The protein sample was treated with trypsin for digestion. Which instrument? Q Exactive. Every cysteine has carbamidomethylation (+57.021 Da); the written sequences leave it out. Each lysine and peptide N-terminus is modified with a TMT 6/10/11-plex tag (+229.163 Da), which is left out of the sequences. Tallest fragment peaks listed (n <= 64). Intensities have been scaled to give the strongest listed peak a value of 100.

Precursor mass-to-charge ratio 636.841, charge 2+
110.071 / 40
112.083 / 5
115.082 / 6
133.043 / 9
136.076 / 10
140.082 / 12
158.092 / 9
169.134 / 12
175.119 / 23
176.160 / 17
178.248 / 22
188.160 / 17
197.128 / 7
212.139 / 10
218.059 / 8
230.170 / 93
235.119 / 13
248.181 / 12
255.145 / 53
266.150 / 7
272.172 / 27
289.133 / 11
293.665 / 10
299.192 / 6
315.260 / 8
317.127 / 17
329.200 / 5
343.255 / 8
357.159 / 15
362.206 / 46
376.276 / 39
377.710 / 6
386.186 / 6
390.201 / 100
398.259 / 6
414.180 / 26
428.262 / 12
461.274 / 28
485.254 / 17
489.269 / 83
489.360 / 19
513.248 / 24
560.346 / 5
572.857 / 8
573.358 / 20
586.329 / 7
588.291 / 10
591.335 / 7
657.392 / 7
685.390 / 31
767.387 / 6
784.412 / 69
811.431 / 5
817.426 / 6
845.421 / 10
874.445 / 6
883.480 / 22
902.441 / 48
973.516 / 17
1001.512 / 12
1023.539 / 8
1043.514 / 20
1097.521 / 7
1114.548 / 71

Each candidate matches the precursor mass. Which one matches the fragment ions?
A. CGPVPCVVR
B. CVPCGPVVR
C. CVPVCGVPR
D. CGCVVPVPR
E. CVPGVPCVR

CVPVCGVPR, listed as C. b and y ions matched: 3 for A, 6 for B, 12 for C, 6 for D and 6 for E.

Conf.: almost certain
Matched peaks:
imm C(cam) 133.043
y1-NH3 158.092
internal VP-CO 169.134
y1 175.119
internal VP 197.128
internal CG 218.059
whole tag 230.170
y2-NH3 255.145
y2 272.172
internal VCG 317.127
internal PVC 357.159
a1 362.206
b1 390.201
internal PVCG 414.180
y4 428.262
a2 461.274
b2 489.269
internal PVCGV 513.248
y5 588.291
a4 657.392
b4 685.390
y7-NH3 767.387
y7 784.412
a5 817.426
b5 845.421
a6 874.445
y8 883.480
b6 902.441
a7 973.516
b7 1001.512